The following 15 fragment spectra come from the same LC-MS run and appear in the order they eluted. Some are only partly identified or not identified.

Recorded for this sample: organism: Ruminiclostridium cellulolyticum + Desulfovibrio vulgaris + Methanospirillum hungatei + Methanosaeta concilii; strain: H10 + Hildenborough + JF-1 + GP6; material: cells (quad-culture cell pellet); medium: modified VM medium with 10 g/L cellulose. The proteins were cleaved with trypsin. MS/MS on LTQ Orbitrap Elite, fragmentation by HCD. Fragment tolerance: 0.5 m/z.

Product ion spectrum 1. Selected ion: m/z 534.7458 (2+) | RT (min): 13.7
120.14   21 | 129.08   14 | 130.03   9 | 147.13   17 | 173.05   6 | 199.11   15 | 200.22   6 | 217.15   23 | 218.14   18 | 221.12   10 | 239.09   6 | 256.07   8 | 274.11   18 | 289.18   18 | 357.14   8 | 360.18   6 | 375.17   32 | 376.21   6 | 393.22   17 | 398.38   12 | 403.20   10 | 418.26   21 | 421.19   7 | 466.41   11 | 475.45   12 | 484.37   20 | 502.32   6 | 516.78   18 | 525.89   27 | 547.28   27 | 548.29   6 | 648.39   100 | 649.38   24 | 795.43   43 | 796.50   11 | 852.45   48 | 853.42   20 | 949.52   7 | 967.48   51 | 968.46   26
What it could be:
- TN[+0.9840]GFTEEAAK: 99%
Assigned peaks: immonium F 120.14, y1-18 129.08, y1 147.13, b2-18 199.11, b2 217.15, y2 218.14, b3-18 256.07, b3 274.11, y3 289.18, a4 393.22, y7^2 398.38, b4-18 403.20, y4 418.26, b4 421.19, y9-18^2 475.45, y9^2 484.37, p-18^2 525.89, y5 547.28, y5 isotope 548.29, y6 648.39, y6 isotope 649.38, y7 795.43, y7 isotope 796.50, y8 852.45, y8 isotope 853.42, y9-18 949.52, y9 967.48, y9 isotope 968.46

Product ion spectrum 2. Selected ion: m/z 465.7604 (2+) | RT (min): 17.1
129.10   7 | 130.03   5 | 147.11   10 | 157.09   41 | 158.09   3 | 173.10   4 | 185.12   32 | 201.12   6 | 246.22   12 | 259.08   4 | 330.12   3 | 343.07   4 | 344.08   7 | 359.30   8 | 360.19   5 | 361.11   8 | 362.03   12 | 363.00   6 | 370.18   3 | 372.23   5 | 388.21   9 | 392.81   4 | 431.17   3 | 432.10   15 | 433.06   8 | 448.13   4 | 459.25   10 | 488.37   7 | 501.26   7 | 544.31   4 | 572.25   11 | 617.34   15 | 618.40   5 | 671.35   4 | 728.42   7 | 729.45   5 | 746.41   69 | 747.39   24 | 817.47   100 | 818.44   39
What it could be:
- IAEEQ[+0.9840]IVK: 99%
Assigned peaks: y1-18 129.10, y1 147.11, a2 157.09, b2 185.12, y2 246.22, y3 359.30, y4 488.37, a5 544.31, b5 572.25, y5 617.34, y5 isotope 618.40, y6-18 728.42, y6 746.41, y6 isotope 747.39, y7 817.47, y7 isotope 818.44

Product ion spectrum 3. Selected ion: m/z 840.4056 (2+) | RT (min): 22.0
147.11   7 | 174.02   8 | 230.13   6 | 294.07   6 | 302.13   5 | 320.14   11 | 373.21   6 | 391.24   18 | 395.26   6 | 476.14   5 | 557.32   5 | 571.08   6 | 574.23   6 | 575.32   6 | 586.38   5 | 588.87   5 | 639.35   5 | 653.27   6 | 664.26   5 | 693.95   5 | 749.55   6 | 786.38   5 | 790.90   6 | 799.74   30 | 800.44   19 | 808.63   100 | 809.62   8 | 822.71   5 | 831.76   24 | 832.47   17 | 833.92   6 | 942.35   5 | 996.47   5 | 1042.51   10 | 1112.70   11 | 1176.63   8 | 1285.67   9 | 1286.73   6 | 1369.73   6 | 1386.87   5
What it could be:
- W[+31.9898]TALAVRPDQDTM[+15.9949]K: 90%
Assigned peaks: y1 147.11, y2 294.07, b2-18 302.13, b2 320.14, b3-18 373.21, b3 391.24, y3 395.26, a4 476.14, b5-18 557.32, b5 575.32, y10^2 588.87, b12^2 693.95, p-18^2 831.76, b9 1042.51, y10 1176.63, b11 1285.67, b11 isotope 1286.73, b12-17 1369.73, b12 1386.87

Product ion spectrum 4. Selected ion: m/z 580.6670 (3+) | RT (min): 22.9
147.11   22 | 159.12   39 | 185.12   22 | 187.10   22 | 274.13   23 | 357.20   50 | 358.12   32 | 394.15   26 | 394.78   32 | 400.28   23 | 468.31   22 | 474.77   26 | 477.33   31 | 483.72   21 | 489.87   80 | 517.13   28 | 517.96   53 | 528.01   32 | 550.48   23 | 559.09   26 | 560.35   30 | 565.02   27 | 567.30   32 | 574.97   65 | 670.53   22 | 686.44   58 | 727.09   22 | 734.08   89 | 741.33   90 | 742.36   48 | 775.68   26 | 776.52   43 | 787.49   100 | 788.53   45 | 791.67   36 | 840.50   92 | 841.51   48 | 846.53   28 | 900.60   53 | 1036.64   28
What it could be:
- SADPKQ[+0.9840]IVLTSNKPLK: 95%
Assigned peaks: y1 147.11, b2 159.12, b3 274.13, y3 357.20, y4-17 or b9-18^2 468.31, b9^2 477.33, y13^3 489.87, b10^2 528.01, p-18^3 574.97, y6 686.44, y13^2 734.08, b7 or b14^2 741.33, y7 787.49, y7 isotope 788.53, y14^2 791.67, b8 840.50, b8 isotope 841.51, y8 900.60, b10-18 1036.64

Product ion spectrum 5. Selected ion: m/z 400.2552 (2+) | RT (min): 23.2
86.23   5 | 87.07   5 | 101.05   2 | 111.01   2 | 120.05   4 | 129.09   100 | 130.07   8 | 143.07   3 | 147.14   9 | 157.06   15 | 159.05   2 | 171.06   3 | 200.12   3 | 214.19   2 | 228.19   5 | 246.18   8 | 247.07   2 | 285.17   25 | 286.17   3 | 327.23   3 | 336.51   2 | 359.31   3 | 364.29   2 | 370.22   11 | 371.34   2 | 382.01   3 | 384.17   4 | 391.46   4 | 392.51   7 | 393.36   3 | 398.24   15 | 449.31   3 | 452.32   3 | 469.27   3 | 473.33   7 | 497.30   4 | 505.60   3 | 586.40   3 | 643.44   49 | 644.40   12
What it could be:
- GVGLNIVK: 99%
Assigned peaks: immonium L/I 86.23, a2 129.09, y1 147.14, b2 157.06, b3 214.19, y2-18 228.19, y2 246.18, b4 327.23, y3 359.31, y4 473.33, y5 586.40, y6 643.44, y6 isotope 644.40

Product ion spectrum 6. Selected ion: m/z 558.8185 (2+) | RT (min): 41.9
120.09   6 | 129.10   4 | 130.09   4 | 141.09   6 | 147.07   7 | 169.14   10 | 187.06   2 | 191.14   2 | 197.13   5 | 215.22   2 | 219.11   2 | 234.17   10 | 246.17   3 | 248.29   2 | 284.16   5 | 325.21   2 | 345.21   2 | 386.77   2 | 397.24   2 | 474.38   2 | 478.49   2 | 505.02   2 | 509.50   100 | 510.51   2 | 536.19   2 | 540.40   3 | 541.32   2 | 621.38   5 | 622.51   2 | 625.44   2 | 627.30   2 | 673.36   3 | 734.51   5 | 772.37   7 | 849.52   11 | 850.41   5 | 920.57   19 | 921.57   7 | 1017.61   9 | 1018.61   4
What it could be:
- VPADLFEVVK: 99%
Assigned peaks: immonium F 120.09, y1-18 129.10, y1 147.07, a2 169.14, b2 197.13, y2 246.17, y3 345.21, y4 474.38, y9^2 509.50, y5 621.38, y5 isotope 622.51, b6-18 625.44, y6 734.51, b7 772.37, y7 849.52, y7 isotope 850.41, y8 920.57, y8 isotope 921.57, y9 1017.61, y9 isotope 1018.61

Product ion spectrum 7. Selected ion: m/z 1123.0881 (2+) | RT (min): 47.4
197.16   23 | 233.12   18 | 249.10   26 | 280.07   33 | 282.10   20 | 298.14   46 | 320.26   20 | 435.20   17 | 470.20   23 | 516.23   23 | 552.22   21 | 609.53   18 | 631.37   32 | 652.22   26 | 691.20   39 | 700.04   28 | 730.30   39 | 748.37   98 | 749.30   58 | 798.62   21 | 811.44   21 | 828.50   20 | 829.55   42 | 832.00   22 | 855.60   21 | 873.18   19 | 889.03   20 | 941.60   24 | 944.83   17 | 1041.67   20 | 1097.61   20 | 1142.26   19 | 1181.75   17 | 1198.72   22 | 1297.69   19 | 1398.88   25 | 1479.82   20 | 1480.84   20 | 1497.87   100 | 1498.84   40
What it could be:
- VTVGTANGKPGDTVTVPVTFADV: 90%
Assigned peaks: y2 233.12, b3-18 282.10, y5 552.22, b15^2 700.04, y7 748.37, y7 isotope 749.30, b9-17 811.44, b9 828.50, y8-18 829.55, b12 1097.61, b13-17 1181.75, b13 1198.72, b14 1297.69, b15 1398.88, b16-18 1479.82, b16 1497.87, b16 isotope 1498.84

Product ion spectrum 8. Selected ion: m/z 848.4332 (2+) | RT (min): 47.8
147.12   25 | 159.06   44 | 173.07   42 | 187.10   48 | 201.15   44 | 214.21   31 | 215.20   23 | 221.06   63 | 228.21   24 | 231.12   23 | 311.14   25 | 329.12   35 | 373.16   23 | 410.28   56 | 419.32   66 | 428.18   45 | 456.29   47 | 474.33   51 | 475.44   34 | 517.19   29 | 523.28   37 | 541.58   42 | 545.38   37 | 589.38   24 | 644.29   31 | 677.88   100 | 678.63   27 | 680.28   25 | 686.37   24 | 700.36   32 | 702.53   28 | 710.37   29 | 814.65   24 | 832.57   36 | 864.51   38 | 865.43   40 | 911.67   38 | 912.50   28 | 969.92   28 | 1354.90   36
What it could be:
- TVAGVIYQPGAFTAVSD: 90%
Assigned peaks: a2 173.07, b2 201.15, y2 221.06, b4-18 311.14, b4 329.12, y4-18 373.16, b5-18 410.28, b5 428.18, b6-18 523.28, b6 541.58, b7-18 686.37, y7 710.37, b8-18 814.65, b8 832.57, y9 864.51

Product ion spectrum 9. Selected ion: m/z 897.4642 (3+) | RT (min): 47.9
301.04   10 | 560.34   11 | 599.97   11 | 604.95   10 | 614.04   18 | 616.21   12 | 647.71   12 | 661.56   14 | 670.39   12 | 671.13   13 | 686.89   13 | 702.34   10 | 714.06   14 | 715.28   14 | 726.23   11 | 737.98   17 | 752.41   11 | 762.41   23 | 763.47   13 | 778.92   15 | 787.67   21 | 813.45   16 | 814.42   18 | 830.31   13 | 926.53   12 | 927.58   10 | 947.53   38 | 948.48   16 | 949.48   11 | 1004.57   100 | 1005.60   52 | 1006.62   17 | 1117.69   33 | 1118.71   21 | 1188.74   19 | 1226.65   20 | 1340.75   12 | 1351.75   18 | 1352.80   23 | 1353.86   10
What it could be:
- YN[+0.9840]HEAVVLNGQIYAIGGQTTGAATLK: 45%
- YNHEAVVLN[+0.9840]GQIYAIGGQTTGAATLK: 25%
- anything else: 30%
Assigned peaks (first sequence): y6 560.34, b11^2 614.04, b5 616.21, y7 or b12-18^2 661.56, b12^2 670.39, y8 762.41, y8 isotope 763.47, b14^2 787.67, b7 814.42, y10 947.53, y10 isotope 948.48, y11 1004.57, y11 isotope 1005.60, y12 1117.69, y12 isotope 1118.71, y13 1188.74, b11 1226.65, y14 1351.75

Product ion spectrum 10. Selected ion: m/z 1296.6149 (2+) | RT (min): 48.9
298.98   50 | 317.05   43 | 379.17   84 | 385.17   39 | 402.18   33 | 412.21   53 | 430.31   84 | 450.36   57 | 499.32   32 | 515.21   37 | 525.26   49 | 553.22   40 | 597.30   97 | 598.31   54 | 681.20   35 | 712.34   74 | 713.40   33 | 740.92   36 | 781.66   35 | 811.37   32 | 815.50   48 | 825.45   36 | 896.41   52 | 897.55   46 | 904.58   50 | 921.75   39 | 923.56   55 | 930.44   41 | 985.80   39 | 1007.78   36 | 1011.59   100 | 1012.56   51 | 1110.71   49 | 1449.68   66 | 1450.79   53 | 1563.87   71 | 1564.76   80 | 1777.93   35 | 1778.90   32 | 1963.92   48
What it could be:
- LSGTALSNADVNGD[-18.0106]GQVDALDFATMK: 80%
- anything else: 20%
Assigned peaks: y3 379.17, b5-18 412.21, b5 430.31, y4 450.36, b6-18 525.26, y5 597.30, y6 712.34, y6 isotope 713.40, b9 815.50, y7 825.45, y8 896.41, b10 930.44, y9 1011.59, y9 isotope 1012.56, y10 1110.71, y14 1449.68, y14 isotope 1450.79, y15 1563.87, y17 1777.93, y17 isotope 1778.90

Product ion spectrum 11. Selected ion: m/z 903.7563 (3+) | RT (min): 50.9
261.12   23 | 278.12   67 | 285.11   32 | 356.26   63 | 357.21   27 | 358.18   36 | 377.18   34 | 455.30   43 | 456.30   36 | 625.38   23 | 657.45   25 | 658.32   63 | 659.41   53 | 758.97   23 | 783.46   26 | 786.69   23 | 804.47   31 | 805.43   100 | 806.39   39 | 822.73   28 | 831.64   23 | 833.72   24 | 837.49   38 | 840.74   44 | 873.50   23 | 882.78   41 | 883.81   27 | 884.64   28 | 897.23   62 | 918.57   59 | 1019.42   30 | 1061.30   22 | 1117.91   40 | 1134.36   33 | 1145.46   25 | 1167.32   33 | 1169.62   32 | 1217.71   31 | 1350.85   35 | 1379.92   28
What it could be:
- YNVVYLMHGGGEDENLLFGGPGQN[+0.9840]K: 55%
- YNVVYLMHGGGEDENLLFGGPGQ[+0.9840]NK: 25%
- anything else: 20%
Assigned peaks (first sequence): b2-17 261.12, b2 278.12, b3 377.18, y7 658.32, y8 805.43, y8 isotope 806.39, y9 918.57, y21^2 1117.91, y11 1145.46, y22^2 1167.32

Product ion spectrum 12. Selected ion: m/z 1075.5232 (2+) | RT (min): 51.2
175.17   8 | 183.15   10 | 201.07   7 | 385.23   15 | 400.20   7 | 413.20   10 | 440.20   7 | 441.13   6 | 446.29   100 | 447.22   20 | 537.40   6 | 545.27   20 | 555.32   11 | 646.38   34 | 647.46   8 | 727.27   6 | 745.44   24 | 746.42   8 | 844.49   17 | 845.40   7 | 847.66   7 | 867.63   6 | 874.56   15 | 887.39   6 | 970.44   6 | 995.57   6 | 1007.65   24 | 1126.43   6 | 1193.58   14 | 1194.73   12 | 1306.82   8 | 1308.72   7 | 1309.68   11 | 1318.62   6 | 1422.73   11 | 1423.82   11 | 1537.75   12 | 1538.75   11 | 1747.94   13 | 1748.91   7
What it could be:
- N[+0.9840]LSSPIDNDWYVVTVPSSR: 75%
- NLSSPIDN[+0.9840]DWYVVTVPSSR: 20%
Assigned peaks (first sequence): y1 175.17, a2 201.07, b4-18 385.23, y4 446.29, y4 isotope 447.22, y5 545.27, y6 646.38, y6 isotope 647.46, y7 745.44, y7 isotope 746.42, y8 844.49, y8 isotope 845.40, y15^2 874.56, y9 1007.65, b10-17 1126.43, y10 1193.58, y10 isotope 1194.73, y11 1308.72, y12 1422.73, y12 isotope 1423.82, y13 1537.75, y13 isotope 1538.75, y15 1747.94, y15 isotope 1748.91

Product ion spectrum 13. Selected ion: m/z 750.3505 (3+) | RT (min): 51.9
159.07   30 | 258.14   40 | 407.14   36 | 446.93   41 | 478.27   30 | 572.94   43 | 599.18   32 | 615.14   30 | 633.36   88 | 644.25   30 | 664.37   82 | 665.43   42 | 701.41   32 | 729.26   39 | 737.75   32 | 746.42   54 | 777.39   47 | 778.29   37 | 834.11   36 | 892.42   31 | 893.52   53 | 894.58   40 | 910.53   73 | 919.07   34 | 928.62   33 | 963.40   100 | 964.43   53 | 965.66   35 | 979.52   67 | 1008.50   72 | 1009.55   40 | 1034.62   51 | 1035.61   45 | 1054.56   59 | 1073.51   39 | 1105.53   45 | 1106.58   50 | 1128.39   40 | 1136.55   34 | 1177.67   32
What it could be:
- GIHPTMEGSYAAADAIWAEMK: 98%
Assigned peaks: immonium W 159.07, y3 407.14, y4 478.27, b11^2 572.94, b13^2 644.25, y5 664.37, y5 isotope 665.43, b14^2 701.41, y6 777.39, b9-18 892.42, b9 910.53, y8 963.40, y8 isotope 964.43, y9 1034.62, b10 1073.51, y10 1105.53

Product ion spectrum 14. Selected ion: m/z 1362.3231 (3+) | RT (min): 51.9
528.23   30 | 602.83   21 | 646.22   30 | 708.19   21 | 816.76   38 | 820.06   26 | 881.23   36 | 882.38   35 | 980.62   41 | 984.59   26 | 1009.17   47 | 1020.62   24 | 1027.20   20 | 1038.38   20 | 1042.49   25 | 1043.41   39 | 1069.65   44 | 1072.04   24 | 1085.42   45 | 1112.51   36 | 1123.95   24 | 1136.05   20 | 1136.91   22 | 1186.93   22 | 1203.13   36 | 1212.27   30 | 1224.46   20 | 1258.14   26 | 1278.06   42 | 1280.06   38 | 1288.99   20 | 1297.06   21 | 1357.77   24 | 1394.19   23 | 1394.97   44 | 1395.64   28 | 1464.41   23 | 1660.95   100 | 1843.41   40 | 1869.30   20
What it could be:
- ISVYDVSGINFTPDSTN[+0.9840]SLIVTEPDDVPDQPWDYRK at M+1: 30%
- ISVYDVSGINFTPDSTNSLIVTEPDDVPDQPWDYRK at M+2: 5%
- anything else: 65%
Assigned peaks (first sequence): y9^2 602.83, y16^2 980.62, a10 1020.62, b21^2 1112.51, y19^2 or y30^3 1136.91, y22^2 1288.99, y24^2 1394.97, y29^2 1660.95

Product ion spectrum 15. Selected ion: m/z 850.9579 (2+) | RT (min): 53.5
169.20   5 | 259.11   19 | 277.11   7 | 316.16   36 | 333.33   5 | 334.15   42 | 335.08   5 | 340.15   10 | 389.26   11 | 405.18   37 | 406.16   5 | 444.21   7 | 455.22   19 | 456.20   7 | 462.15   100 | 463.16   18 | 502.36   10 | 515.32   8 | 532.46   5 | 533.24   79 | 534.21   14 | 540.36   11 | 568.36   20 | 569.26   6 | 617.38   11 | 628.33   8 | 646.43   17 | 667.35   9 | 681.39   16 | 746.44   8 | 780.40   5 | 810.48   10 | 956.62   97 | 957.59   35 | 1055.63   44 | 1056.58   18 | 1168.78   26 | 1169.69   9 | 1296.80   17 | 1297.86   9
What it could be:
- [+27.9949]-FTGAGALVPLEDIIEK: 90%
Assigned peaks: b2-18 or y2-17 259.11, b2 277.11, b3-18 316.16, b3 334.15, y3 389.26, b4 405.18, b4 isotope 406.16, b5-18 444.21, b5 462.15, b5 isotope 463.16, y4 502.36, b6-18 515.32, b6 533.24, b6 isotope 534.21, y5 617.38, b7-18 628.33, b7 646.43, y6 746.44, y8 956.62, y8 isotope 957.59, y9 1055.63, y9 isotope 1056.58, y10 1168.78, y10 isotope 1169.69, y12 1296.80, y12 isotope 1297.86